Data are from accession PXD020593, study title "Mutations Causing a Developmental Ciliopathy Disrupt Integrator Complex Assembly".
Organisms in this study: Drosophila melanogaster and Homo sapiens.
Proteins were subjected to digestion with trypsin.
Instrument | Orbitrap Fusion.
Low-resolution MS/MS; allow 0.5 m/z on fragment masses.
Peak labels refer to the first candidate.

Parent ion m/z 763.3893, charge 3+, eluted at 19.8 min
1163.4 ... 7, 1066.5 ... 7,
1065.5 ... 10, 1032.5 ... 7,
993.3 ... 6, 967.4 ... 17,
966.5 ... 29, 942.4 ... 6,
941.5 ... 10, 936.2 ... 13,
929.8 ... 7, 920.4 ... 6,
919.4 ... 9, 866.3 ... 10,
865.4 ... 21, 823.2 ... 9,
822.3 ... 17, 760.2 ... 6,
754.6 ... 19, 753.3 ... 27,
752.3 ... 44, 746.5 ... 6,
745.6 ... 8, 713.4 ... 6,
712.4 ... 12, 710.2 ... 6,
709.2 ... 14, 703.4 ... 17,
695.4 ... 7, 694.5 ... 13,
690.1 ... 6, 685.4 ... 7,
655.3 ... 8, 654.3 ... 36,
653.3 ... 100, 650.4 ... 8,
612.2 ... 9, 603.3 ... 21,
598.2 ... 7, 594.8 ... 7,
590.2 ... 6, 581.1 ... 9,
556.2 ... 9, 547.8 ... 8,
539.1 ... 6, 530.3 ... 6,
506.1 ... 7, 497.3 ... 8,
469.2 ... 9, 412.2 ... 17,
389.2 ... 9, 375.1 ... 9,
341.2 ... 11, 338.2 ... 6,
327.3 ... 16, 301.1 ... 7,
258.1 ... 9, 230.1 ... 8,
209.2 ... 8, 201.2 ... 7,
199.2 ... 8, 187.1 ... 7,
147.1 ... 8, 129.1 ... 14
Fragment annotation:
mz,ion
147.1,y1
412.2,y4
469.2,y5
556.2,y6
653.3,y7
327.3,y7++
752.3,y8
865.4,y9
966.5,y10
1065.5,y11
598.2,y12++
209.2,b2
338.2,b3
581.1,b5
709.2,b6
822.3,b7
936.2,b8
993.3,b9
497.3,b9++
547.8,b10++
612.2,b11++
712.4,b13++
129.1,y1-H2O
539.1,y6-NH3
919.4,b8-NH3
603.3,b11-H2O++
703.4,b13-H2O++
929.8,b18-H2O++
654.3,y7 isotope
710.2,b6 isotope
753.3,y8 isotope
823.2,b7 isotope
866.3,y9 isotope
920.4,b8-NH3 isotope
967.4,y10 isotope
1066.5,y11 isotope
Proposed sequence: AHEDQQLNGTEVTIVPSGPPAK (confidence 0.99)
Modifications: none; Calculated mass: 2287.1444 Da; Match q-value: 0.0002; Species: Drosophila melanogaster; Observed mass: 2287.146 Da